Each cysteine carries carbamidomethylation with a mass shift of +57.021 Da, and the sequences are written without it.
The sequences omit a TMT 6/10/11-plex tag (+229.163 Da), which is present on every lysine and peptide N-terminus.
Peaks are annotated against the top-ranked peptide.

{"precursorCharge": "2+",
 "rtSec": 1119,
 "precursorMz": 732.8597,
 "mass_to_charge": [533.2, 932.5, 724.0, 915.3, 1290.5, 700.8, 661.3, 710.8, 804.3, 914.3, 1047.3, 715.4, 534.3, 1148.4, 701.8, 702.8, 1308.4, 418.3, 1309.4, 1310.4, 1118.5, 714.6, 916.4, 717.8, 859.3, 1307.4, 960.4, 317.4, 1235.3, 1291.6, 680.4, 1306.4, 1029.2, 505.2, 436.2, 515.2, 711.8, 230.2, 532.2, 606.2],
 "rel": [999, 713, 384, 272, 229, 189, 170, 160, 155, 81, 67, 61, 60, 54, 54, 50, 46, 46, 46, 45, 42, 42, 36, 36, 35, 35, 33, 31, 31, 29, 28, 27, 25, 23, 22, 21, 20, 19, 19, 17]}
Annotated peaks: 317.4 -> b1; 515.2 -> b3-H2O; 533.2 -> b3; 534.3 -> b3 isotope; 606.2 -> y6; 661.3 -> b4; 724.0 -> p-H2O++; 804.3 -> y8; 859.3 -> b6; 914.3 -> y9-H2O; 915.3 -> y9-NH3; 916.4 -> y9-NH3 isotope; 932.5 -> y9; 960.4 -> b7; 1118.5 -> b9; 1148.4 -> y11; 1290.5 -> b11; 1291.6 -> b11 isotope
Putative peptide: STDQPTTSAGDR
Confidence in the match: 0.99
Modified residues: only the fixed ones
Chemical formula: C55[13C]4H98N17[15N]O25
Calculated mass: 1463.7055 Da
Error: -0.4 ppm
Intensity explained: 76%
Bonds covered: 7 of 11
Protein match: RIKEN cDNA 2900026A02 gene (2900026A02Rik, A0A1B0GR85)
Protein positions: 1078-1089
Taxon: Mus musculus
Precursor neutral mass: 1463.705 Da
Order taken from the database: T2-D3, P5-T6, S8-A9, G10-D11

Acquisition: Sample species: Mus musculus. The protease used was trypsin. MS2 fragmentation method: CID. Fragment tolerance: 0.5 m/z.